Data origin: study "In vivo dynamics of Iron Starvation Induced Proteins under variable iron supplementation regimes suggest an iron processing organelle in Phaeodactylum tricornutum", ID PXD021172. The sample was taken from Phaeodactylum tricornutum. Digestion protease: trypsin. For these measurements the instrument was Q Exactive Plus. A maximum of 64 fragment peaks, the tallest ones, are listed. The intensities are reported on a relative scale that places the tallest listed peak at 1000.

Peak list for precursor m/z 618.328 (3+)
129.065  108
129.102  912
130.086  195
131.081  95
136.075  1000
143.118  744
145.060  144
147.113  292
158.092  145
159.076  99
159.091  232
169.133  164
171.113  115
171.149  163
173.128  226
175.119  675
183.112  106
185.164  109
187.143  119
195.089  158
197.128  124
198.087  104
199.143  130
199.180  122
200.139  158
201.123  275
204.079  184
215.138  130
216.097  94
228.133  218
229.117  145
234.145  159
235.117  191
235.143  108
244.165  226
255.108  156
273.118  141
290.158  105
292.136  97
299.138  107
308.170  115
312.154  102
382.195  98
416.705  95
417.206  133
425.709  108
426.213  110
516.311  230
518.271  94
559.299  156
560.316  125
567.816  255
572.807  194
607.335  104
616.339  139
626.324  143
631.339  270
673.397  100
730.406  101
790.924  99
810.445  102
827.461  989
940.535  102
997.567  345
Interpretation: GSQYVSPHGIPVDLLDR
Confidence: 0.90
Modifications: none; Chemical formula: C82H129N23O26; Bond coverage: 11 of 16; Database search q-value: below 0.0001; From protein: RuvB-like helicase (PTTT1_LOCUS46067, A0A8J9X6C0); Precursor neutral mass: 1851.962 Da; Order not fixed by the main ion series: G1-S2, Y4-S6, L14-D16
Ions assigned: 136.08 (imm(Y)), 827.46 (y7), 175.12 (y1), 997.57 (y9), 631.34 (y5), 567.82 (y10++), 516.31 (y4), 255.11 (b3-H2O), 559.30 (y10-NH3++), 158.09 (y1-NH3), 145.06 (b2), 273.12 (b3), 616.34 (y11++), 308.17 (internal HGI), 607.34 (y11-H2O++), 312.15 (internal PVD), 940.54 (y8), 810.45 (y7-NH3), 730.41 (y6), 790.92 (y14++)